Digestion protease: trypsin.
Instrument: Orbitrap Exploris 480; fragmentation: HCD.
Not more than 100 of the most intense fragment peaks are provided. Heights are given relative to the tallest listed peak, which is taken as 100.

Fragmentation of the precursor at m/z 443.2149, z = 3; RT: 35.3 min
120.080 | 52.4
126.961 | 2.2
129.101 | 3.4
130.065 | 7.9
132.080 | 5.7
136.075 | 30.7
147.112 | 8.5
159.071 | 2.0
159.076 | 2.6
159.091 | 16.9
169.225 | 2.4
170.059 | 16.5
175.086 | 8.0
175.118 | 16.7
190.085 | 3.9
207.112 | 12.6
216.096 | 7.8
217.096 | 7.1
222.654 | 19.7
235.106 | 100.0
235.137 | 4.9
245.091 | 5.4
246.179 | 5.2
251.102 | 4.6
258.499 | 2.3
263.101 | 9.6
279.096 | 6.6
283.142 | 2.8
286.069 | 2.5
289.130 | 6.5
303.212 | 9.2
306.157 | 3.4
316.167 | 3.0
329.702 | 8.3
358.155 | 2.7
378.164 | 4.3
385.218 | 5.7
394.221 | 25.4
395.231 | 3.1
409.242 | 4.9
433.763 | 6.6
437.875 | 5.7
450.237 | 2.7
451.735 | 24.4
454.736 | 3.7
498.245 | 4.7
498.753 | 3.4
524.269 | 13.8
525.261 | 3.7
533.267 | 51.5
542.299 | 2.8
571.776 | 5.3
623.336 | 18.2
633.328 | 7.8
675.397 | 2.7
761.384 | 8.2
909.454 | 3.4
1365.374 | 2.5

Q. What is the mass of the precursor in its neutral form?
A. 1326.623 Da = 3 × (m/z − 1.00728).

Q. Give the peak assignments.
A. 120.08 -> imm. F, 136.08 -> imm. Y, 175.12 -> y1, 222.65 -> y3^2+, 235.11 -> a2, 245.09 -> b2-18, 251.10 -> int(YD-28), 263.10 -> b2, 279.10 -> int(YD), 329.70 -> y5^2+, 385.22 -> y6-18^2+, 394.22 -> y6^2+, 451.74 -> y7^2+, 533.27 -> y8^2+, 542.30 -> y4-17

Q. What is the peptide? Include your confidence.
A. DFYDEVDIRR
Est. probability: 0.99

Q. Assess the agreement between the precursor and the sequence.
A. Since the calculated m/z is 443.2141, the error works out to +1.8 ppm.

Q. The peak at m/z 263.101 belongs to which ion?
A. The peak at m/z 263.101 is b2: the first 2 residues (DF), charge 1+.

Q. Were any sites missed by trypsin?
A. No cut occurred after R9, so the count is 1.